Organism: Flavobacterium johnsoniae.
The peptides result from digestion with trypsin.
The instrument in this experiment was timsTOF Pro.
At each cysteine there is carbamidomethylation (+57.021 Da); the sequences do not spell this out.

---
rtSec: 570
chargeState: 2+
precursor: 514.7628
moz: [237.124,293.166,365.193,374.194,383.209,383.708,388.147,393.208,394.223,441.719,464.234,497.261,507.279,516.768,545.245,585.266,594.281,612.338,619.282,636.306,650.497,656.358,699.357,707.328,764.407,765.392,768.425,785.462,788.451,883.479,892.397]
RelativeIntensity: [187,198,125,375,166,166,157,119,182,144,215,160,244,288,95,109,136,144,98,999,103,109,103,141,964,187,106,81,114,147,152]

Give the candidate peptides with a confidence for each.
{"TYKGQEFR": "99%"}

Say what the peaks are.
636.306: y5
764.407: y6
464.234: y7++
393.208: b3
707.328: b6
619.282: y5-NH3
374.194: y6-NH3++
237.124: a2

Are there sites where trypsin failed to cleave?
Uncut after K3; total 1.

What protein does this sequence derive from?
Tetratricopeptide repeat protein (BKM63_04500, A0A1J7BXW9), residues 481 to 488 (not unique: other genes encoding it, 1).

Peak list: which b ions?
b3 and b6.